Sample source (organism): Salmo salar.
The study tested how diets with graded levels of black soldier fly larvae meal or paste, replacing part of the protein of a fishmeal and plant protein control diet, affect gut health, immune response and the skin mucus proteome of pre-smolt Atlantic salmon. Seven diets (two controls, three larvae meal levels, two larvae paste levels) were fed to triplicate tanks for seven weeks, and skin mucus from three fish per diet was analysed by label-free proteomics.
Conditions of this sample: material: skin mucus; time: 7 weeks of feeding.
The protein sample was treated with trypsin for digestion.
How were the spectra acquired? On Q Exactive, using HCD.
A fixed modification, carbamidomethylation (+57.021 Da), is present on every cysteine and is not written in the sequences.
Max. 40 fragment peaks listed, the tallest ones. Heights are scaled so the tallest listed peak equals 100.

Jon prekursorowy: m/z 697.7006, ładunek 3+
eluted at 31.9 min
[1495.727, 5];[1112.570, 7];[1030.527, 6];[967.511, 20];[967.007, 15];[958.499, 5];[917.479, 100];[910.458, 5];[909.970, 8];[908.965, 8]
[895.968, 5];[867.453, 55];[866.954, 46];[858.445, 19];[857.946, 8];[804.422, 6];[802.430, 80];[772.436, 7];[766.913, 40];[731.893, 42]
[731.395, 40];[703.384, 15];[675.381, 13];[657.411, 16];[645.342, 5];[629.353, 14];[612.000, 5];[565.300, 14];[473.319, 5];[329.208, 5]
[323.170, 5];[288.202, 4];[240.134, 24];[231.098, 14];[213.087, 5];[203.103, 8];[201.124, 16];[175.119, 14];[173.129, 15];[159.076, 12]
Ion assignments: y1 +R 175.119 | y2 +L 288.202 | y5 +VNR 657.411 | y5(2+) 329.208 | y6 +D 772.436 | y8 +EE 1030.527 | y9(2+) +V 565.300 | y10(2+) +K 629.353 | y12(2+) +GF 731.395 | y13(2+) +A 766.913 | y14(2+) +A 802.430 | y15(2+) +E 866.954 | y16(2+) +T 917.479 | y17(2+) +V 967.007 | b2 +GT 159.076 | y9-NH3 1112.570 | y15-H2O(2+) 857.946 | y15-NH3(2+) 858.445 | y16-NH3(2+) 908.965 | y17-NH3(2+) 958.499 | b3-H2O 240.134 | int TV-CO 173.129 | int TV 201.124 | int TE-CO 203.103 | int TE-H2O 213.087 | int TE 231.098 | y12(2+) 13C 731.893 | y15(2+) 13C 867.453 | y17(2+) 13C 967.511
Proposed peptide: GTVTEAAGFKVEEDVNRLR
ID confidence: 99%
Modifications: none | Elemental formula: C89H147N27O31 | Theoretical neutral mass: 2090.0756 Da | Mass error: +2.1 ppm | Bond coverage: 13 of 18 | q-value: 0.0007 | Residues whose order the peaks leave open: G1-T2, G8-F9, V15-R17